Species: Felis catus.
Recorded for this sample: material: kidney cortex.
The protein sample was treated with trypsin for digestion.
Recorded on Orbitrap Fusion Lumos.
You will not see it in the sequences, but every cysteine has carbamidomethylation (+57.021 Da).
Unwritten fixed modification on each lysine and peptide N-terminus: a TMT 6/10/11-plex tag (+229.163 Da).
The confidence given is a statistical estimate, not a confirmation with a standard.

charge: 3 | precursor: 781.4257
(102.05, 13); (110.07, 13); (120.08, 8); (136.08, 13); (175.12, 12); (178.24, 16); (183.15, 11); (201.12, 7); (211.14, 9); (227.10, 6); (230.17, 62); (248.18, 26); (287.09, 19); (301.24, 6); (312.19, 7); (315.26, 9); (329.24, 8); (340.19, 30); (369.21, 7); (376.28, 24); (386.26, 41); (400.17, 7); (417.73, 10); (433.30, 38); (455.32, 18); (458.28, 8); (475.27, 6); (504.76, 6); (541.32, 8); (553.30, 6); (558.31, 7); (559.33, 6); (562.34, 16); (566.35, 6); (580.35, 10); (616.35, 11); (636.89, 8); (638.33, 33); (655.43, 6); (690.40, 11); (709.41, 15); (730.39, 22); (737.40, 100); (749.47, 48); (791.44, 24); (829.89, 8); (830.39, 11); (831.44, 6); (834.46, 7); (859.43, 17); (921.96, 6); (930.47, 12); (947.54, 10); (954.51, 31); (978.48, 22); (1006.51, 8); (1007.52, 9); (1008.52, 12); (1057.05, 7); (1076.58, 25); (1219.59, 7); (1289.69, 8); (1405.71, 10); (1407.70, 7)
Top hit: SGTYVPIEVNVYTQEGK - 0.99
Elemental formula: C100[13C]8H170N22[15N]2O33 | Precursor mass error: -0.8 ppm | Explained intensity: 47% | Cleavages seen: 13 of 16 | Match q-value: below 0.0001 | Protein: gamma-glutamylcyclotransferase (GGCT, A0ABI7Y8X8)
Peak identities: 376.28 = y1; 433.30 = y2; 562.34 = y3; 690.40 = y4; 791.44 = y5; 954.51 = y6; 475.27 = b3; 638.33 = b4; 737.40 = b5; 834.46 = b6; 947.54 = b7; 1076.58 = b8; 1289.69 = b10; 709.41 = a5; 340.19 = internal-PIE; 553.30 = internal-PIEVN; 102.05 = imm. E; 136.08 = imm. Y; 230.17 = tag ion